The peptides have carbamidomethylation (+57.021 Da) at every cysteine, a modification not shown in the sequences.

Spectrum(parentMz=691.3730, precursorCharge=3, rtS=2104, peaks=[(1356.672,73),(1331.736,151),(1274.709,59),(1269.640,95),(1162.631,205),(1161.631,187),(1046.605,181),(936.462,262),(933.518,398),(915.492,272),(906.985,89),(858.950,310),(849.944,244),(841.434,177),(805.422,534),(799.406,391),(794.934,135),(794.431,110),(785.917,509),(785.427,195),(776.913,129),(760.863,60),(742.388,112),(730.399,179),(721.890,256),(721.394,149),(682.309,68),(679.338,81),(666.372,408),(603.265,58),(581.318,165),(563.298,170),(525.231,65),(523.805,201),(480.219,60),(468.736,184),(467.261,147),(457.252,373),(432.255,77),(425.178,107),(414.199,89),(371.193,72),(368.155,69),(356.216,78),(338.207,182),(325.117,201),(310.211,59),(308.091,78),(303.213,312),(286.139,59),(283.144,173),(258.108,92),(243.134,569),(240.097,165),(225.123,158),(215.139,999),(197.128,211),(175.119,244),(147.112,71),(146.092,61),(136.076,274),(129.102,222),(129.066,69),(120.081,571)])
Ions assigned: 175.119 (y1+ +R) | 303.213 (y2+ +K) | 432.255 (y3+ +E) | 563.298 (y4+ +M) | 805.422 (y6+ +LE) | 933.518 (y7+ +K) | 467.261 (y7++) | 1046.605 (y8+ +I) | 523.805 (y8++) | 1161.631 (y9+ +D) | 581.318 (y9++) | 1274.709 (y10+ +I) | 1331.736 (y11+ +G) | 666.372 (y11++) | 730.399 (y12++ +Q) | 794.431 (y13++ +Q) | 858.950 (y14++ +E) | 915.492 (y15++ +L) | 243.134 (b2+ +EL) | 356.216 (b3+ +L) | 721.394 (y12-H2O++) | 721.890 (y12-NH3++) | 785.427 (y13-H2O++) | 785.917 (y13-NH3++) | 849.944 (y14-H2O++) | 906.985 (y15-NH3++) | 225.123 (b2-H2O+) | 338.207 (b3-H2O+) | 215.139 (a2+) | 240.097 (int(EQ-H2O)) | 258.108 (int(EQ)) | 286.139 (int(GID)) | 371.193 (int(LEQ)) | 414.199 (int(QGID)) | 794.934 (y13++ iso1) | 1162.631 (y9+ iso1)
Candidates, best first:
* ELLEQQGIDIKLEMEKR - 0.99
Modifications: none
Theoretical neutral mass: 2071.0983 Da
Error: -0.6 ppm
Bonds covered: 14 of 16
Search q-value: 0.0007
From protein: Kinesin-like protein KIF1C (KIF1C, O43896)
Precursor neutral mass: 2071.097 Da
Residues whose order the peaks leave open: E1-L2, L12-E13

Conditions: The proteins underwent trypsin digestion. Spectra from Orbitrap Fusion.